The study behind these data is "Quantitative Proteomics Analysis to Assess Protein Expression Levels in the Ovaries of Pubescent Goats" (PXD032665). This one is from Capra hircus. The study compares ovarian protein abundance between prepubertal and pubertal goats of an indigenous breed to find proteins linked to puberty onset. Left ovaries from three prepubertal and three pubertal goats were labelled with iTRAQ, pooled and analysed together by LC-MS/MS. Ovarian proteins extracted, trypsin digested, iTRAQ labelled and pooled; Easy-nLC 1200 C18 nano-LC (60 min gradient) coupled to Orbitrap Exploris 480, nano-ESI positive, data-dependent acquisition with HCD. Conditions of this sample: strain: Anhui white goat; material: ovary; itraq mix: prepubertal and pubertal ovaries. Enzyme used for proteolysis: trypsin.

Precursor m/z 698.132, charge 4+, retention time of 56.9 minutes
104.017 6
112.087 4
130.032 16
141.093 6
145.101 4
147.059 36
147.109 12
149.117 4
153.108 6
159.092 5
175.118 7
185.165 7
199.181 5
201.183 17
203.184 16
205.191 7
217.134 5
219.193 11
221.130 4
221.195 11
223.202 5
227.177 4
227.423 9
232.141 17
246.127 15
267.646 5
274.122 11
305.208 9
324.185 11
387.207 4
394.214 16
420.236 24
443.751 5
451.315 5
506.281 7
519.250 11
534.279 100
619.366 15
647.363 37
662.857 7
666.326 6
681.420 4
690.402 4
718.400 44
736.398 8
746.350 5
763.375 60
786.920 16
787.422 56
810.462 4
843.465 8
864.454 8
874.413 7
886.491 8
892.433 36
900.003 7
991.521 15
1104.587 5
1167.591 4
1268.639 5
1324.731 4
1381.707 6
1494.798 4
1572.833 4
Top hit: [+304.2054]-DNIAC[+71.0371]VILTFK[+304.2054]EPFGTEGR (0.75)
Precursor neutral mass: 2788.499 Da
Matched peaks: 112.087 -> Imm-R-NH3; 175.118 -> y1; 199.181 -> IL-CO internal; 227.177 -> IL internal; 232.141 -> y2; 246.127 -> C[+71.0371]V-CO internal; 274.122 -> C[+71.0371]V internal; 387.207 -> C[+71.0371]VI internal; 420.236 -> b1; 506.281 -> a2; 519.250 -> y5; 534.279 -> b2; 619.366 -> a3; 647.363 -> b3; 662.857 -> y9^2; 666.326 -> y6; 681.420 -> TFK[+304.2054] internal; 718.400 -> b4; 736.398 -> y10^2; 746.350 -> y7-NH3; 763.375 -> y7; 786.920 -> y11^2; 810.462 -> TFK[+304.2054]E internal; 843.465 -> y12^2; 864.454 -> a5; 874.413 -> y8-H2O; 892.433 -> b5; 900.003 -> y13^2; 991.521 -> b6; 1104.587 -> b7; 1324.731 -> y9; 1572.833 -> y11